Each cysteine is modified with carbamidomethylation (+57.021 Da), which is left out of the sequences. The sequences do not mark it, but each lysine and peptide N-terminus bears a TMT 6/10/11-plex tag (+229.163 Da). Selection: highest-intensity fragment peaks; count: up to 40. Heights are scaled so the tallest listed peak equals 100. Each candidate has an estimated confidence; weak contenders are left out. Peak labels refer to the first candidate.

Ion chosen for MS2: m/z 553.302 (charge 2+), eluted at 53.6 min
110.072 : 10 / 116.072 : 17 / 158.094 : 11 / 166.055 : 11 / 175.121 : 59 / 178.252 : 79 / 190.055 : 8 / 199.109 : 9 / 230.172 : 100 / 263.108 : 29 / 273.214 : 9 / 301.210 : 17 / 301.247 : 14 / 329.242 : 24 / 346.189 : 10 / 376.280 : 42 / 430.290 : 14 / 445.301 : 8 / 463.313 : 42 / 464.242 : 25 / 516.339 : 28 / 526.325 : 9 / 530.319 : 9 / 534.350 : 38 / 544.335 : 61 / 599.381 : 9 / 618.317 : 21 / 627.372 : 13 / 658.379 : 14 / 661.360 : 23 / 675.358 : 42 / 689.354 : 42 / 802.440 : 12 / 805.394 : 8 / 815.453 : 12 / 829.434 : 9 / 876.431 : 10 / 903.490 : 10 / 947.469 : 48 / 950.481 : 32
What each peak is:
mz,ion
158.094,y1-NH3
175.121,y1
230.172,cleaved tag
273.214,a1
301.210,b1
464.242,b2
618.317,b4
661.360,a5
689.354,b5
802.440,b6
805.394,y7
Possible identities:
1. AM(diox)PGAIER - 0.90
PTMs: dioxidation on M2
Molecular formula: C43[13C]4H81N12[15N]O15S
Calculated monoisotopic mass: 1104.5800 Da
Matched intensity: 33%
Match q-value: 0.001
From protein: Ferredoxin (Dhaf_2795, B8FXA0)
Order not fixed by the main ion series: P3-G4

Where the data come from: The analysed material came from Desulfitobacterium hafniense DCB-2. The sample: strain: DCB-2; material: cells; extract: OFF-Gel peptide fraction; fraction: 06. Proteins were proteolysed with trypsin. MS instrument: Orbitrap Fusion Lumos | fragmentation: HCD.